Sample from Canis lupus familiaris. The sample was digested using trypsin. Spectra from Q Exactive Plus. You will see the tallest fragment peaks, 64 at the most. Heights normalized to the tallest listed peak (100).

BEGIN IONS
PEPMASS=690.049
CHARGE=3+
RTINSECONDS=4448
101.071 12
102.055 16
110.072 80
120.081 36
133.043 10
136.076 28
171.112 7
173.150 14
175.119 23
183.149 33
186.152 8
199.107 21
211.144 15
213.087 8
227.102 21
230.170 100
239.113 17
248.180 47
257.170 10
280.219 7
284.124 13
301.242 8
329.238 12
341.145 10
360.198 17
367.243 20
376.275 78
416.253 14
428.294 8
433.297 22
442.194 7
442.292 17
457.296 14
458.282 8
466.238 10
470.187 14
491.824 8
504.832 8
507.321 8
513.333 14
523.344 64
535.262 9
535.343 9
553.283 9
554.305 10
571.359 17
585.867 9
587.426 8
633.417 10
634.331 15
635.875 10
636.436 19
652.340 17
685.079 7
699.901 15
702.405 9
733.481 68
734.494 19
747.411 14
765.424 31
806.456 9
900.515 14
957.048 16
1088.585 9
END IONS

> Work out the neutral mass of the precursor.
The calculation (m/z − 1.00728) × 3 returns 2067.125 Da.

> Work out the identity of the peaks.
376.28	y1
523.34	y2
733.48	y4
367.24	y4++
239.11	b2
466.24	b4
652.34	b6
765.42	b7
699.90	y11-H2O++
535.26	b5-H2O
634.33	b6-H2O
747.41	b7-H2O
171.11	int. TP-CO
183.15	int. LP-CO
199.11	int. TP
211.14	int. LP
227.10	int. PE
284.12	int. PEG
341.15	int. PEGG
470.19	int. PEGGE
101.07	imm(Q)
102.06	imm(E)
110.07	imm(H)
120.08	imm(F)
230.17	tag ion

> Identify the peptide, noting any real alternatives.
{"HTQVSVLPEGGETPLFK[+229.1629]": 0.99}

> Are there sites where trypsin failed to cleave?
Missed cleavages: none.

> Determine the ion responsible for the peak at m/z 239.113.
At m/z 239.113: b2, corresponding to the first 2 residues (HT), charge 1+.

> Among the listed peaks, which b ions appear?
b2, b4, b6 and b7.